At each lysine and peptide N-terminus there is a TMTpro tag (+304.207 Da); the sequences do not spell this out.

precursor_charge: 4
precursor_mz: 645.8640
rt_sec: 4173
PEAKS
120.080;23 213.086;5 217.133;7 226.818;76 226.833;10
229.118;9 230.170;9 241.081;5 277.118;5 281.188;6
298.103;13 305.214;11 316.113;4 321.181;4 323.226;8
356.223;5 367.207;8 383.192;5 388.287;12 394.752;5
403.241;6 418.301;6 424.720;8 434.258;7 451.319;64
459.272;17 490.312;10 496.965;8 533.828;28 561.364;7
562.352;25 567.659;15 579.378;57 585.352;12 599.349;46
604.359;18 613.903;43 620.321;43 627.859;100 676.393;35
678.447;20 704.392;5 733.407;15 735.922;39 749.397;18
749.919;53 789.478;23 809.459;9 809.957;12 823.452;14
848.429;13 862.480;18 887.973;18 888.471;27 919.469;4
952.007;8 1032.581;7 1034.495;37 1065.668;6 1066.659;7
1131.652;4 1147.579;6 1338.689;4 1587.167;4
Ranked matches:
- QKNSMGPFFEQVQK (prob. 0.99)
Formula: C98[13C]21H189N23[15N]6O31S
Theoretical neutral mass: 2579.4352 Da
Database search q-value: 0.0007
Protein match: Protein translocase subunit SecA (secA, Q6MR29)
Taxon: Bdellovibrio bacteriovorus
Measured neutral mass: 2579.427 Da
Annotated peaks: 451.32 -> y1+ | 579.38 -> y2+ | 678.45 -> y3+ | 490.31 -> b3++ | 533.83 -> b4++ | 599.35 -> b5++ | 627.86 -> b6++ | 749.92 -> b8++ | 823.45 -> b9++ | 887.97 -> b10++ | 952.01 -> b11++ | 561.36 -> y2-H2O+ | 562.35 -> y2-NH3+ | 789.48 -> y4-NH3+ | 459.27 -> y5-H2O++ | 749.40 -> y10-NH3++ | 277.12 -> FE internal | 120.08 -> immonium F | 305.21 -> cleaved tag | 888.47 -> b10++ isotope

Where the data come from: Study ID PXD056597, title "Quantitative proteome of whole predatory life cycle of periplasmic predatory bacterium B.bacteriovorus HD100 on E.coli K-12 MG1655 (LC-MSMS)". Sample species: Bdellovibrio bacteriovorus HD100. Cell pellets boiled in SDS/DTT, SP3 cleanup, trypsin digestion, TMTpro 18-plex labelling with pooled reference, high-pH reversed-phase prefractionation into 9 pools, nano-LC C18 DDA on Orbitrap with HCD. Conditions of this sample: strain: HD100 and K-12 MG1655; material: cell pellet; genotype: wild type; medium: Ca/HEPES buffer. Enzyme: trypsin. Measurements were performed with Orbitrap Fusion Lumos as the instrument.